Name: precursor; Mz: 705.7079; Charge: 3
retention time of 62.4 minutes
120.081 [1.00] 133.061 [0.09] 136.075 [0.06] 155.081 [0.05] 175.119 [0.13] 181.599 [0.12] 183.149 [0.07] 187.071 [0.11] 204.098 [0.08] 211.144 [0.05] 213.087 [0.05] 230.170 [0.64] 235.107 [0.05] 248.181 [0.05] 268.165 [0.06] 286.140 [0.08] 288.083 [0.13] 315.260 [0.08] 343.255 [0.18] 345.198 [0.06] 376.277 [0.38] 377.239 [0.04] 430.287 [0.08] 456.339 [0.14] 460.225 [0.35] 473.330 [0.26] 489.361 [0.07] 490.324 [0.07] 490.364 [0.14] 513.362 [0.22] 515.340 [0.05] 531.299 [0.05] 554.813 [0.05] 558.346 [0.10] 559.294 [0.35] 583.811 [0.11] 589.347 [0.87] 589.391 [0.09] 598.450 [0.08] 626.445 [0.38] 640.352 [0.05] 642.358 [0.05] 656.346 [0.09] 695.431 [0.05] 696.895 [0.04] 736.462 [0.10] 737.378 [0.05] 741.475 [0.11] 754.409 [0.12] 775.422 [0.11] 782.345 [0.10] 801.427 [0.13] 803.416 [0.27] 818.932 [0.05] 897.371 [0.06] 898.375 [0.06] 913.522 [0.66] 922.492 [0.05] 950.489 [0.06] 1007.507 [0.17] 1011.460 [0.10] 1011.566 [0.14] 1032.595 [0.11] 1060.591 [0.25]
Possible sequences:
1. (tmt)-DDVPFFGPPLPDPAVFR (prob. 99%)
Modifications: a TMT 6/10/11-plex tag on the N-terminus; Formula: C99[13C]4H148N21[15N]O26; Calculated mass: 2114.1040 Da; Precursor mass error: -1.0 ppm; From protein: Rap1 GTPase-activating protein (Rap1gap, A0A8I5ZN32); Protein's organism: Rattus norvegicus; Neutral mass: 2114.102 Da
Matched peaks:
120.081 [1.00][F immonium] 133.061 [0.09][?] 136.075 [0.06][?] 155.081 [0.05][?] 175.119 [0.13][y1] 181.599 [0.12][?] 183.149 [0.07][?] 187.071 [0.11][?] 204.098 [0.08][?] 211.144 [0.05][?] 213.087 [0.05][?] 230.170 [0.64][cleaved tag] 235.107 [0.05][?] 248.181 [0.05][?] 268.165 [0.06][int PAV] 286.140 [0.08][?] 288.083 [0.13][?] 315.260 [0.08][?] 343.255 [0.18][?] 345.198 [0.06][b1] 376.277 [0.38][?] 377.239 [0.04][?] 430.287 [0.08][?] 456.339 [0.14][?] 460.225 [0.35][b2] 473.330 [0.26][?] 489.361 [0.07][?] 490.324 [0.07][?] 490.364 [0.14][?] 513.362 [0.22][?] 515.340 [0.05][?] 531.299 [0.05][a3] 554.813 [0.05][y10++] 558.346 [0.10][?] 559.294 [0.35][b3] 583.811 [0.11][?] 589.347 [0.87][y5] 589.391 [0.09][?] 598.450 [0.08][?] 626.445 [0.38][?] 640.352 [0.05][?] 642.358 [0.05][?] 656.346 [0.09][b4] 695.431 [0.05][?] 696.895 [0.04][?] 736.462 [0.10][?] 737.378 [0.05][?] 741.475 [0.11][?] 754.409 [0.12][?] 775.422 [0.11][a5] 782.345 [0.10][?] 801.427 [0.13][y7] 803.416 [0.27][b5] 818.932 [0.05][?] 897.371 [0.06][?] 898.375 [0.06][?] 913.522 [0.66][?] 922.492 [0.05][a6] 950.489 [0.06][b6] 1007.507 [0.17][b7] 1011.460 [0.10][?] 1011.566 [0.14][y9] 1032.595 [0.11][?] 1060.591 [0.25][?]

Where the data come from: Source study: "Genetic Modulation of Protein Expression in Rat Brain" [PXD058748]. In terms of species, the sample is from Rattus norvegicus. Conditions of this sample: material: whole brain. Digestion was done with trypsin. Instrument: Orbitrap Fusion, HCD.